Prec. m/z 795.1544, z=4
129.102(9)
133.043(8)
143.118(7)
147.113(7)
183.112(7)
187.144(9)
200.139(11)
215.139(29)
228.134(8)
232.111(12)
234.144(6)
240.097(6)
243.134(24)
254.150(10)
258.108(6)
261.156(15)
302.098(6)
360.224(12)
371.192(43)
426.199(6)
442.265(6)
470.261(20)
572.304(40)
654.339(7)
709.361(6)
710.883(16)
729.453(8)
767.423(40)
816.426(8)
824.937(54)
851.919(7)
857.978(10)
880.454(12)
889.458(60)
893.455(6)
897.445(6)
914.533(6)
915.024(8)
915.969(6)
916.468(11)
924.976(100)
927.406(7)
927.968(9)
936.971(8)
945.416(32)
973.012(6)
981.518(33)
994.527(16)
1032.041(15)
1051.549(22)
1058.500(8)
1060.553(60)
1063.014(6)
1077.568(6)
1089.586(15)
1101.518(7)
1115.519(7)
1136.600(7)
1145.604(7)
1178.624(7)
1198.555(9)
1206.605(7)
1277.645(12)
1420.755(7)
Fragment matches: y16++ = 924.976 | y19++ = 1060.553 | y15++ = 889.458 | y14++ = 824.937 | b3 = 371.192 | y13++ = 767.423 | y5 = 572.304 | y17++ = 981.518 | b9 = 945.416 | a2 = 215.139 | b2 = 243.134 | y19-H2O++ = 1051.549 | b4 = 470.261 | y12++ = 710.883 | y18++ = 1032.041 | y2 = 261.156 | y9-H2O = 1089.586 | y15-H2O++ = 880.454 | y3 = 360.224 | y16-NH3++ = 916.468 | internal-QV-CO = 200.139 | y1-H2O = 129.102 | b12-H2O = 1198.555 | internal-QV = 228.134 | y14-NH3++ = 816.426 | b10 = 1058.500 | y1 = 147.113 | y10 = 1178.624 | y11++ = 654.339 | y12 = 1420.755 | b11 = 1115.519 | y21++ = 1145.604 | y21-H2O++ = 1136.600 | b9-H2O = 927.406 | y6 = 709.361 | y16-H2O++ = 915.969 | internal-EQ = 258.108 | a4 = 442.265 | internal-DEG = 302.098 | internal-EQ-H2O = 240.097 | internal-PDVN = 426.199 | y17-NH3++ = 973.012
Proposed sequence: LEQVSSDEGIGTLAEN[+0.9840]LLEALREHPDVNK (99%)
Chemical formula: C135H221N37O51
Calculated monoisotopic mass: 3176.5837 Da
Precursor mass error: +1.5 ppm
Backbone bonds with an ion: 20 of 28
Order not fixed by the main ion series: L1-E2, S5-E8, A20-E23, P25-D26

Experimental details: The digest was prepared with trypsin. Setup: Orbitrap Exploris 480, HCD.